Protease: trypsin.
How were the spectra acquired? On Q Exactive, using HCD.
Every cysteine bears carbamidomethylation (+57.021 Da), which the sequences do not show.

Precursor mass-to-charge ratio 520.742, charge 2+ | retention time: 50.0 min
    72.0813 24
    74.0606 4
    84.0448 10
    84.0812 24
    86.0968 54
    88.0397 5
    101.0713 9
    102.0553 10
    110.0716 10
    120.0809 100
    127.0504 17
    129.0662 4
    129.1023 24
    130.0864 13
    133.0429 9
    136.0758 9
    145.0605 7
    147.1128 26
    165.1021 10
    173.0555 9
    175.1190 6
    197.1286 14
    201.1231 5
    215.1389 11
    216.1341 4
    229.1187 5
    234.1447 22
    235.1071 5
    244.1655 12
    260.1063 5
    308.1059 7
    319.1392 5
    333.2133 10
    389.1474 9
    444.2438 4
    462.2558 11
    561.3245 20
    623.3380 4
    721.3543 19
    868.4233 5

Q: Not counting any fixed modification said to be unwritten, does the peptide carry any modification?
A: The answer is no.

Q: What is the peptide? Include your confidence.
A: {"GDFCVEVSK": "near certain, 99%"}

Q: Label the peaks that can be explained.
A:
mz,ion
120.08,imm(F)
147.11,y1
72.08,imm(V)
129.10,y1-H2O
84.08,imm(K-NH3)
234.14,y2
561.32,y5
721.35,y6
130.09,y1-NH3
462.26,y4
102.06,imm(E)
333.21,y3
84.04,imm(E-H2O)
389.15,int CVE
173.06,b2
133.04,imm(C(cam))
145.06,a2
308.11,int FC
201.12,int VE-CO
229.12,int VE
260.11,int CV
88.04,imm(D)
868.42,y7
216.13,y2-H2O
444.24,y4-H2O

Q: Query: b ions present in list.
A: b2.